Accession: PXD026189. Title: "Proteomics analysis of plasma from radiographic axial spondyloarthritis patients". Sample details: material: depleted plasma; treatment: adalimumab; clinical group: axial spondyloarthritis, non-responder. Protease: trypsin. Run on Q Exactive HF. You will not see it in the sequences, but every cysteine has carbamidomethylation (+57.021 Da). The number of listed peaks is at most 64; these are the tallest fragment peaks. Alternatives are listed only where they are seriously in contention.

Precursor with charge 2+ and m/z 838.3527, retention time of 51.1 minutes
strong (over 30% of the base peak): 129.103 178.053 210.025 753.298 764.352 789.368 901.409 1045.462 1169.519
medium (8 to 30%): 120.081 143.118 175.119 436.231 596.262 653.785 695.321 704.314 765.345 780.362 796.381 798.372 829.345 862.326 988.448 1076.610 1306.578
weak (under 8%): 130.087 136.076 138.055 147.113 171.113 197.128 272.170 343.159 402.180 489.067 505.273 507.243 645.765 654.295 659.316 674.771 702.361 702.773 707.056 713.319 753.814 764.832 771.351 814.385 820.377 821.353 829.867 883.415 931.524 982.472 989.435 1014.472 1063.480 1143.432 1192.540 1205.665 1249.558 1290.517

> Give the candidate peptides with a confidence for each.
GLTGGFGSHS(+79.97)VCGGFR, 0.99

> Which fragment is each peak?
789.368 = precursor-H3PO4²⁺ | 1045.462 = y(10)-H3PO4 | 901.409 = y(8)-H3PO4 | 753.298 = y(14)²⁺ | 764.352 = y(7)-H3PO4 | 695.321 = y(6) | 704.314 = y(14)-H3PO4²⁺ | 175.119 = y(1) | 596.262 = y(5) | 143.118 = a(2) | 436.231 = y(4) | 120.081 = immonium F | 862.326 = y(7) | 1306.578 = y(13)-H3PO4 | 653.785 = y(13)-H3PO4²⁺ | 796.381 = b(9)-H2O | 988.448 = y(9)-H3PO4 | 829.345 = precursor-H2O²⁺ | 982.472 = b(11)-H3PO4 | 171.113 = b(2) | 702.773 = y(13)²⁺ | 659.316 = b(8)-H2O | 1290.517 = y(11) | 1143.432 = y(10) | 883.415 = b(10)-H3PO4 | 645.765 = y(11)²⁺ | 1249.558 = y(12)-H3PO4 | 1192.540 = y(11)-H3PO4 | 814.385 = b(9)

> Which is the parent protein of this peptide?
Keratin, type II cuticular Hb3 (KRT83, P78385), residues 45 to 60; number of other genes with the same peptide: 2.